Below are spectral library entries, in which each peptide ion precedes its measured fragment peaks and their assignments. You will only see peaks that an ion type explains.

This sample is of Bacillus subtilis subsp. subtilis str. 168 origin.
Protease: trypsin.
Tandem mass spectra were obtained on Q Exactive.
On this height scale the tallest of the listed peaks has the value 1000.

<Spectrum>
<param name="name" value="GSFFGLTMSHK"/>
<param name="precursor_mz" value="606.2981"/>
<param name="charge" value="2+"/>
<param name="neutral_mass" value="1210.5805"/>
<productMz>110.072 120.082 129.103 145.061 147.114 266.163 267.151 274.120 292.132 352.167 371.207 460.741 502.249 603.293 716.383 755.391 773.402 920.473</productMz>
<relInt>32 1000 47 19 21 26 97 280 63 15 58 22 48 111 46 23 337 197</relInt>
<assignment>"immonium H" "immonium F" "y1-H2O" "b2" "y1" "y2-H2O" "y2-NH3" "b3-H2O" "b3" "internal FFG" "y3" "y8++" "y4" "y5" "y6" "y7-H2O" "y7" "y8"</assignment>
</Spectrum>
Chance of being right: 0.99